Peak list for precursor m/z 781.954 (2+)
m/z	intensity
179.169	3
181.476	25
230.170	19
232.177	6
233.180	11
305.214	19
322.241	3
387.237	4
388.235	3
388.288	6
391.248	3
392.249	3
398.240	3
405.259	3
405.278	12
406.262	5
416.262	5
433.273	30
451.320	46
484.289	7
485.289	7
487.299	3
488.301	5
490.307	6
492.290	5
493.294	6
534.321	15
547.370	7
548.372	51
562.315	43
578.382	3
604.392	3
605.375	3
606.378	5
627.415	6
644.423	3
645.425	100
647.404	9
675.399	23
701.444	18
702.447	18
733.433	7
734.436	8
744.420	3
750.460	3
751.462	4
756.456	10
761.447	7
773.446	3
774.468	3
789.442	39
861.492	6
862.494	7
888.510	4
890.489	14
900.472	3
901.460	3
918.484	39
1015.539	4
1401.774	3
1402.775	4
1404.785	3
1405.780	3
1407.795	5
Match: (tmtpro)-QELNEPPK(tmtpro)
Estimated confidence: 0.99
Alternative assignments: -
Mods: a TMTpro tag on the N-terminus and a TMTpro tag on K8
Formula: C57[13C]14H117N13[15N]4O21
Bonds covered: 7 of 7
Precursor neutral mass: 1561.893 Da
Labelled peaks: 451.32 y1; 548.37 y2; 645.43 y3; 774.47 y4; 888.51 y5; 433.27 b1; 562.32 b2; 675.40 b3; 789.44 b4; 918.48 b5; 1015.54 b6; 627.42 y3-H2O; 756.46 y4-H2O; 492.29 y6-H2O++; 900.47 b5-H2O; 901.46 b5-NH3; 405.28 a1; 534.32 a2; 647.40 a3; 761.45 a4; 890.49 a5; 773.45 precursor-NH3++; 305.21 cleaved tag
Probably mixed in: (tmtpro)-TSLQQPGPK(tmtpro)/2 at m/z 782.47, with 493.29 b2; 606.38 b3; 702.45 y4; 734.44 b4; 862.49 b5

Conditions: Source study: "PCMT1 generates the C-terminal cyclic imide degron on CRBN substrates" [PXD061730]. The study's record names Homo sapiens and Mus musculus. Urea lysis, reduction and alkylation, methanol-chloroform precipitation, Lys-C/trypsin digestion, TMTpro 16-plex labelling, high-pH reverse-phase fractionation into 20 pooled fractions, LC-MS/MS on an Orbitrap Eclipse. Experimental condition: run type: fraction series; material: hippocampus; tmt channels: wild type and Crbn knockout mice (4 each); fraction: 14. The proteins had been digested by trypsin. The spectra come from Orbitrap Eclipse, and fragmentation was by HCD.